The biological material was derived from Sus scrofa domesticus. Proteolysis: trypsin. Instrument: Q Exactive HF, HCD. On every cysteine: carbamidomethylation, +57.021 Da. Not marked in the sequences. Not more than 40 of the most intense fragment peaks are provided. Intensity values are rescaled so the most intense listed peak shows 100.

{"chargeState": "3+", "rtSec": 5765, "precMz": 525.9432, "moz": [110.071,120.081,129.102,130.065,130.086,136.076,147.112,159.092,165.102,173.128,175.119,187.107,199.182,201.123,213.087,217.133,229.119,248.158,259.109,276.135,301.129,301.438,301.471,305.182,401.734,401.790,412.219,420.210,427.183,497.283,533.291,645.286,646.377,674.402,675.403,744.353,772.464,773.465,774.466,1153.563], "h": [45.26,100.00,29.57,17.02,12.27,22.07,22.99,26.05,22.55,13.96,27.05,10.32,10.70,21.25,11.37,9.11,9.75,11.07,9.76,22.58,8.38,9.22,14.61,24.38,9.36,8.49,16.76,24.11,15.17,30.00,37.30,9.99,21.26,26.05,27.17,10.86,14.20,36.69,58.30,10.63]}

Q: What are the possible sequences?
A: VSVHYTGWLLDGTK
Chance of being right: 99%
Competing matches: none

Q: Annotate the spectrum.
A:
immonium H	110.071
y1-H2O	129.102
y1-NH3	130.086
immonium Y	136.076
y1	147.112
immonium W	159.092
b2	187.107
y2	248.158
y3	305.182
y4	420.210
y5	533.291
y6	646.377

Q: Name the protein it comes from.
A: peptidylprolyl isomerase (A0A4X1ULG8), residues 53 to 66 (shared; other genes: 8).

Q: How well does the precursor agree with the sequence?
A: The mass error is -1.0 ppm, as the calculated m/z is 525.9437.

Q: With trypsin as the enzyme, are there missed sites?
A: Missed cleavages: none.